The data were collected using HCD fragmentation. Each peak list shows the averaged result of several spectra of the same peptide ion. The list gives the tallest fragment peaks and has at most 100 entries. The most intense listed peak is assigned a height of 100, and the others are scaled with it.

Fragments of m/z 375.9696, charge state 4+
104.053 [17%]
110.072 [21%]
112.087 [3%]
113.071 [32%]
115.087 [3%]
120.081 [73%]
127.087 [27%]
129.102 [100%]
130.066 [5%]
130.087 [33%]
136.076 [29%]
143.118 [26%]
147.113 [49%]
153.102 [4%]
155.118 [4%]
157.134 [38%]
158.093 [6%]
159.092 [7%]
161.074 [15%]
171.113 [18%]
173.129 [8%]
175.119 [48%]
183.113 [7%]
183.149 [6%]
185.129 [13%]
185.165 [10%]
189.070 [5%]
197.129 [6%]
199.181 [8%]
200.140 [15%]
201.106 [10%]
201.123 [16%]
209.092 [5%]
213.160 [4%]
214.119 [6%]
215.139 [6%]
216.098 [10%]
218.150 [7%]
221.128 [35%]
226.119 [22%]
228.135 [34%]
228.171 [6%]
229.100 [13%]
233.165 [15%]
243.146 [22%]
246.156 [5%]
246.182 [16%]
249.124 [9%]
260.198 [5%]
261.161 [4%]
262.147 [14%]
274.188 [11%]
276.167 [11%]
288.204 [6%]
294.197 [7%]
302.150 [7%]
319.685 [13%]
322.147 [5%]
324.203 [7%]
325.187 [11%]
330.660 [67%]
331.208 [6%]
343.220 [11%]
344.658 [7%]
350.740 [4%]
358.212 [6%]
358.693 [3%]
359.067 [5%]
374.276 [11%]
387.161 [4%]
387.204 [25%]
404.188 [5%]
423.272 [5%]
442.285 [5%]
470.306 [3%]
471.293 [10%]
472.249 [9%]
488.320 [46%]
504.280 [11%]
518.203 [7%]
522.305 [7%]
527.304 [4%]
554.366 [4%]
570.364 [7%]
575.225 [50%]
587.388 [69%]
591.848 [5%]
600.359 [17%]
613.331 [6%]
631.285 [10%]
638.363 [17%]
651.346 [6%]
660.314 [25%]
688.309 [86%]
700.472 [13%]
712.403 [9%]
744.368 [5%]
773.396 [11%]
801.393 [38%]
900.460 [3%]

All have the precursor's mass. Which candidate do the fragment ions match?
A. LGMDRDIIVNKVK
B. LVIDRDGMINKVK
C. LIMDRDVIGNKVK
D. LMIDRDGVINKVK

A (LGMDRDIIVNKVK). Matches among the b and y ions: 14 for A, 7 for B, 6 for C and 10 for D.

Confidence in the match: 0.99
Fragment annotation:
- Imm-M, 104.05
- Imm-R-NH3, 112.09
- y1-H2O, 129.10
- y1-NH3, 130.09
- a2, 143.12
- y1, 147.11
- b2-H2O, 153.10
- b2, 171.11
- y2-H2O, 228.17
- y2, 246.18
- y5++, 294.20
- b3, 302.15
- b6++, 344.66
- y6++, 350.74
- y3, 374.28
- internal-DRD, 387.16
- y4-H2O, 470.31
- y4-NH3, 471.29
- y4, 488.32
- internal-MDRD, 518.20
- y5-NH3, 570.36
- y5, 587.39
- y10-NH3++, 591.85
- y10++, 600.36
- a6, 660.31
- b6, 688.31
- y6, 700.47
- a7, 773.40
- b7, 801.39